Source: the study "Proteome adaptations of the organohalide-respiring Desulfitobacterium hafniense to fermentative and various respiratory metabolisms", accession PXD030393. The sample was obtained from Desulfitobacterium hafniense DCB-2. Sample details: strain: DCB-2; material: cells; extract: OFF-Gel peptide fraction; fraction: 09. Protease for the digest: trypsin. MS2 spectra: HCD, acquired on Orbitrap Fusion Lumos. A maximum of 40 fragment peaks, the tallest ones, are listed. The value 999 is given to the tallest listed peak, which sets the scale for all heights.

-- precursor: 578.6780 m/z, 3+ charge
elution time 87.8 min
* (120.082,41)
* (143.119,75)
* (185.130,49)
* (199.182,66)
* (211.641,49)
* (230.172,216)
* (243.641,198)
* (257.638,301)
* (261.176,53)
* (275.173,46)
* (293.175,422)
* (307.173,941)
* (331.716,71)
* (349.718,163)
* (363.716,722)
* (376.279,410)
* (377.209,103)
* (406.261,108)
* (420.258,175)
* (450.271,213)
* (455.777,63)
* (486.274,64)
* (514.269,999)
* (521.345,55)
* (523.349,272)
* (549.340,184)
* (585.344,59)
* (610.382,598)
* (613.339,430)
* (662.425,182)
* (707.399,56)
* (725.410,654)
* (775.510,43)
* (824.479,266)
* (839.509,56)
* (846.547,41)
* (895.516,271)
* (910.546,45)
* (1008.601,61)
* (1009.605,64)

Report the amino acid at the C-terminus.
K = lysine.

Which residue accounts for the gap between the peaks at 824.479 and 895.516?
Between the peaks lies a gap of 71.037, matching alanine (A), for which the residue mass is 71.037.

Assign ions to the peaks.
376.279 (y1); 523.349 (y2); 610.382 (y3); 725.410 (y4); 824.479 (y5); 895.516 (y6); 1008.601 (y7); 377.209 (b1); 514.269 (b2); 257.638 (b2^2); 613.339 (b3); 307.173 (b3^2); 363.716 (b4^2); 839.509 (b5); 420.258 (b5^2); 910.546 (b6); 455.777 (b6^2); 707.399 (y4-H2O); 450.271 (b2-CH4SO); 549.340 (b3-CH4SO); 662.425 (b4-CH4SO); 775.510 (b5-CH4SO); 846.547 (b6-CH4SO); 486.274 (a2); 585.344 (a3); 185.130 (internal-IA); 120.082 (immonium F); 230.172 (tag ion); 1009.605 (y7+i)

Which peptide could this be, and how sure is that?
[TMT6plex]-M[Oxidation]HVLIAVDSFK[TMT6plex]
Match confidence: 0.99

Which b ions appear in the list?
b1, b2, b3, b4, b5 and b6.

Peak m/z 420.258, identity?
Peak m/z 420.258 -> b5^2: the first 5 residues (MHVLI), charge 2+.